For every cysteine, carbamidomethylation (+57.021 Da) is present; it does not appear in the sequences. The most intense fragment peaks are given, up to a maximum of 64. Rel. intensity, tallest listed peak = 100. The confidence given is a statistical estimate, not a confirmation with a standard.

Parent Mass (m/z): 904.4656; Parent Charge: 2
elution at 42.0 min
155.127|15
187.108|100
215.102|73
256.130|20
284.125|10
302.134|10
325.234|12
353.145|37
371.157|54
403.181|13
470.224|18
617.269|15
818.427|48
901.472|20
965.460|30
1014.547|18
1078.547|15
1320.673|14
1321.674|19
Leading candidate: DVSSVELLM[+15.9949]NNHQGIK[+8.0142] - 0.99
Modified residues: oxidation on M9 and a heavy SILAC label on K16
Chemical formula: C69[13C]6H126N20[15N]2O27S
Error: +7.8 ppm
Bond coverage: 9 of 15
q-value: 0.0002
Source protein: Spectrin beta chain, non-erythrocytic 1 (SPTBN1, Q01082)
Neutral mass: 1806.917 Da
Annotation: 155.127 [y1], 187.108 [a2], 215.102 [b2], 284.125 [b3-H2O], 302.134 [b3], 325.234 [y3], 371.157 [b4-H2O], 403.181 [internal SSVE], 470.224 [b5-H2O], 617.269 [b6], 818.427 [y7], 901.472 [y8-CH4SO], 965.460 [y8], 1014.547 [y9-CH4SO], 1078.547 [y9], 1320.673 [y11], 1321.674 [y11 isotope]

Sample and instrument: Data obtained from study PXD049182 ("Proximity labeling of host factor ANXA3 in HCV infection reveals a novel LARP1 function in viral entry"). The study looks for host proteins near annexin A3 (ANXA3) in hepatitis C virus-infected hepatoma cells, using BioID2 proximity labeling with SILAC quantification. ANXA3-BioID2 or BioID2-only cells, HCV-infected or uninfected, were biotin-labeled. Sample details: organism: Homo sapiens; hepatitis C virus; strain: Huh7.5; material: cell lysate streptavidin pull-down; extract: biotinylated proteins, streptavidin enrichment, in-gel trypsin digest. Digestion enzyme: trypsin. How were the spectra acquired? On Q Exactive, using HCD.